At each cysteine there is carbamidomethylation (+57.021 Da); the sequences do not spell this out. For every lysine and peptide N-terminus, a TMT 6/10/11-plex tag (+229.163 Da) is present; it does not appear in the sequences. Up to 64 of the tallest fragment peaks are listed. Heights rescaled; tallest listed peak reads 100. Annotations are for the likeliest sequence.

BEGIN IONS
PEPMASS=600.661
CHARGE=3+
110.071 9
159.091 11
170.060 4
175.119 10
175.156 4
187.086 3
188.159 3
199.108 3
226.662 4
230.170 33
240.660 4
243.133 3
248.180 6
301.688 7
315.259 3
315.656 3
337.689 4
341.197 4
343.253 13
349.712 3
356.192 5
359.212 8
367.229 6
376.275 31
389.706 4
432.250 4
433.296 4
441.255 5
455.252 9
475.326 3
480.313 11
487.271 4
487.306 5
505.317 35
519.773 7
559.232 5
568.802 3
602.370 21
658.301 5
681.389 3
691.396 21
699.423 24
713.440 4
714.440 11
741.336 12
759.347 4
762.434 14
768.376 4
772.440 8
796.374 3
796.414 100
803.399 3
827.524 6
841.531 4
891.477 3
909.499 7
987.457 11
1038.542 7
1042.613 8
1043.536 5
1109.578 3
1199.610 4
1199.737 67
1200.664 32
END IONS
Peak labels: 110.071 is H immonium | 159.091 is W immonium | 230.170 is tag ion | 240.660 is b2++ | 243.133 is internal LE | 315.259 is a1 | 337.689 is y3-NH3++ | 341.197 is b5++ | 343.253 is b1 | 376.275 is y1 | 389.706 is b6-H2O++ | 455.252 is b7++ | 480.313 is b2 | 487.306 is y2-H2O | 505.317 is y2 | 519.773 is b8++ | 681.389 is b5 | 691.396 is y3 | 762.434 is y4 | 796.414 is b6 | 891.477 is y5 | 909.499 is b7 | 1038.542 is b8 | 1109.578 is b9
Rank 1: LHGSGDLEAWEK [0.99]
Chemical formula: C75[13C]8H128N18[15N]2O24
Matched intensity: 51%
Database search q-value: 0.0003
Measured neutral mass: 1798.961 Da
Residues the ladder does not order: G3-G5

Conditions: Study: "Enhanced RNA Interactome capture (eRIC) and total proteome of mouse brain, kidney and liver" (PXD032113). Sample species: Mus musculus. Organ cryosections UV-crosslinked (254 nm) or not, lysed, poly(A) RNPs captured on LNA2.T beads and RNase-eluted; SP3 digestion, TMT10plex labelling, high-pH fractionation; nano-LC C18 on Orbitrap Fusion Lumos, positive DDA. Experimental condition: strain: C57BL/6J; genotype: wild type. Enzyme: trypsin. Instrument for these spectra: Orbitrap Fusion Lumos.